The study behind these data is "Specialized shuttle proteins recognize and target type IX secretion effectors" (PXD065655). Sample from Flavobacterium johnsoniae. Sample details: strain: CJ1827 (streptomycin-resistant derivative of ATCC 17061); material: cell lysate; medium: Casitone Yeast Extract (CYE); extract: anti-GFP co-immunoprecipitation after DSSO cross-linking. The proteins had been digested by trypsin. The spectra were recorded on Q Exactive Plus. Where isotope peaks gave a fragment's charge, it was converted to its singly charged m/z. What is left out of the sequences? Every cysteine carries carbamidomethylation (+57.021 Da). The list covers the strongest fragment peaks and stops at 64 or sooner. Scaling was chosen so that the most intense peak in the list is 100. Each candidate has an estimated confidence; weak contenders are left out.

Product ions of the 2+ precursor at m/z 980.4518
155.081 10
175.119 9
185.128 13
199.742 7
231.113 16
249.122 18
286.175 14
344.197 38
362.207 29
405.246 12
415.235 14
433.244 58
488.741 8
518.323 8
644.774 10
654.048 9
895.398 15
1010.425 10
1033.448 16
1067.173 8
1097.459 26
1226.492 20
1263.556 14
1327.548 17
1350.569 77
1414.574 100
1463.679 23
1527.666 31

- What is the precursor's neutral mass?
  Using (m/z − 1.00728) × 2, the mass is 1958.889 Da.

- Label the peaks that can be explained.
  y1 = 175.119 | y8 = 895.398 | y9 = 1010.425 | y10 = 1097.459 | y11 = 1226.492 | y12 = 1327.548 | y13 = 1414.574 | y14 = 1527.666 | b2 = 249.122 | b3 = 362.207 | b4 = 433.244 | y10-CH4SO = 1033.448 | y13-CH4SO = 1350.569 | b2-H2O = 231.113 | b3-H2O = 344.197 | b4-H2O = 415.235 | int IA = 185.128 | int TIA = 286.175

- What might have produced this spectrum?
  FTIAISTESDSM[+15.9949]NTAAER, 0.99

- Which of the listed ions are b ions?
  b2, b3 and b4.

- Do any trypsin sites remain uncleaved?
  Zero.

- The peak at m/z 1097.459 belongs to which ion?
  What appears at m/z 1097.459 is y10, namely the last 10 residues (SDSMNTAAER), charge 1+.

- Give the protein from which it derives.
  Flotillin (SAMN05444388_10855, A0A1M5R9L7), residues 93 to 110.